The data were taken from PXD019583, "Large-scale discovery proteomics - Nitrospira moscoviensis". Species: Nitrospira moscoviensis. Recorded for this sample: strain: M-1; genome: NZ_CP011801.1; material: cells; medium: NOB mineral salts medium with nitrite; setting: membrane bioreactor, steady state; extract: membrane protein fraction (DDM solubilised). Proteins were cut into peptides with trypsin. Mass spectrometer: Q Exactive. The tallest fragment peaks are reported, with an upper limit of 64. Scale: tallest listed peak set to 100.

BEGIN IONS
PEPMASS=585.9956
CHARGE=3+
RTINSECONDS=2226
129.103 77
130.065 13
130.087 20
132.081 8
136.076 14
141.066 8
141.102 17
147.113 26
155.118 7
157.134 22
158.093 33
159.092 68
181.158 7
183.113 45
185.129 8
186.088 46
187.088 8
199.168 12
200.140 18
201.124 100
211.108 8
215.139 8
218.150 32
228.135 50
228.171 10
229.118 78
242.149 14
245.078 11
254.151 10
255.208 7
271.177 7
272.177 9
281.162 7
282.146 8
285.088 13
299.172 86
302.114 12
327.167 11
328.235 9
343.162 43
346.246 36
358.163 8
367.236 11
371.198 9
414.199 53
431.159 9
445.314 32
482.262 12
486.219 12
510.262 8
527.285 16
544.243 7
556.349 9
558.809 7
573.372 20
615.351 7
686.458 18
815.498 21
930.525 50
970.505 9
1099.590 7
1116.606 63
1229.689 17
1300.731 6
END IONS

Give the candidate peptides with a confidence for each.
#1 IDINALWDELQVKAK: confident

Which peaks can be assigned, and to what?
129.103 → y1-H2O
130.087 → y1-NH3
147.113 → y1
157.134 → internal-AL-CO
158.093 → internal-NA-CO
159.092 → imm. W
185.129 → internal-AL
186.088 → internal-NA
200.140 → y2-H2O
201.124 → a2
211.108 → b2-H2O
218.150 → y2
228.135 → internal-IN
228.171 → internal-VK
229.118 → b2
242.149 → internal-LQ
245.078 → internal-DE
299.172 → internal-INA
302.114 → internal-WD
328.235 → y3-H2O
343.162 → internal-DIN
346.246 → y3
358.163 → internal-DEL
414.199 → internal-DINA
431.159 → internal-WDE
445.314 → y4
486.219 → internal-DELQ
510.262 → b5-NH3
527.285 → b5
544.243 → internal-LWDE
556.349 → y5-NH3
558.809 → y9++
573.372 → y5
615.351 → y10++
686.458 → y6
815.498 → y7
930.525 → y8
1099.590 → y9-NH3
1116.606 → y9
1229.689 → y10
1300.731 → y11

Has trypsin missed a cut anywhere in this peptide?
Missed cleavage count: 1; located after K13.